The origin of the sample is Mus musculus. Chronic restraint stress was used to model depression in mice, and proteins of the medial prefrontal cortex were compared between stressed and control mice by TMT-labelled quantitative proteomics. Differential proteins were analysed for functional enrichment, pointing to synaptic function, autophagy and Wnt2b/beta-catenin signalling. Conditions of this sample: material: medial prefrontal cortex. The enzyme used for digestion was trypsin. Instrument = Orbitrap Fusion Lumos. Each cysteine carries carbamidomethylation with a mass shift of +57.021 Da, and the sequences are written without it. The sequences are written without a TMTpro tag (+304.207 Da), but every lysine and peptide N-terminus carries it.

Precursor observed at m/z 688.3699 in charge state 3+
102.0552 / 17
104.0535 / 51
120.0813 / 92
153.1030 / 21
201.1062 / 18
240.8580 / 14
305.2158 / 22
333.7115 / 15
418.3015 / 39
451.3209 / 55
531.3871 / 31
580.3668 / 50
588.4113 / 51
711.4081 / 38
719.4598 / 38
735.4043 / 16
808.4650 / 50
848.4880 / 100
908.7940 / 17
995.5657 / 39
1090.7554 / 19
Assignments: 451.32 (y(1)+), 580.37 (y(2)+), 711.41 (y(3)+), 808.47 (y(4)+), 418.30 (b(1)+), 531.39 (b(2)+), 588.41 (b(3)+), 719.46 (b(4)+), 848.49 (b(5)+), 995.57 (b(6)+), 102.06 (imm(E)), 104.05 (imm(M)), 120.08 (imm(F)), 305.22 (tag ion)
Matches: {"ILGMEFMEPMEK": "99%"}
Mods: only the fixed ones
Molecular formula: C80[13C]14H153N15[15N]4O25S3
Precursor error: +3.9 ppm
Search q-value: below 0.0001
From protein: Meckelin (Tmem67, Q8BR76)
Taxon: Mus musculus
Precursor neutral mass: 2062.088 Da